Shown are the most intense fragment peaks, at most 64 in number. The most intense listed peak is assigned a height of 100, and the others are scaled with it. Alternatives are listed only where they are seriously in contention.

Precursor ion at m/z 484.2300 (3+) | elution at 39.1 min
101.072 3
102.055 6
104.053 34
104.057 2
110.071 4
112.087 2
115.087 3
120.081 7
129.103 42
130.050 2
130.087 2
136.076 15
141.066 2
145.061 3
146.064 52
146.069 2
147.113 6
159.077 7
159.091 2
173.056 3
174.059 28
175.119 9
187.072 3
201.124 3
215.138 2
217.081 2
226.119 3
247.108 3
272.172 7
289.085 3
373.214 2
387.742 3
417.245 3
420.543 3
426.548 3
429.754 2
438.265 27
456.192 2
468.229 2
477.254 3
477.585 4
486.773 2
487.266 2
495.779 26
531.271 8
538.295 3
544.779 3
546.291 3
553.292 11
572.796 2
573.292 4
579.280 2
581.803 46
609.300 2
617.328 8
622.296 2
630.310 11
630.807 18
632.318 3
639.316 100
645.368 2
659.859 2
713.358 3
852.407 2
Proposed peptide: (carb)-MNGDDTFAKRPR (90%)
PTMs: carbamylation on the N-terminus
Molecular formula: C59H95N21O20S
Calculated monoisotopic mass: 1449.6783 Da
Error: -7.0 ppm
From protein: Protein SSX1 (SSX1, Q16384)
Protein positions: 1-12
Order taken from the database: M1-N2, F7-R10
Fragment ions: 581.803 = y10^2, 104.053 = imm(M), 438.265 = y7^2, 495.779 = y8^2, 553.292 = y9^2, 630.310 = y11-17^2, 175.119 = y1, 272.172 = y2, 120.081 = imm(F), 573.292 = y10-17^2, 387.742 = y6^2, 544.779 = y9-17^2, 112.087 = imm(R-17), 429.754 = y7-17^2, 572.796 = y10-18^2, 487.266 = y8-17^2, 486.773 = y8-18^2

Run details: Material from Homo sapiens was analysed. The sample: strain: K562; material: nuclear fraction; extract: total protein; method: nanoLC-MS/MS Q Exactive Plus, data-dependent. The digestion used trypsin. Note that fragmentation was by HCD.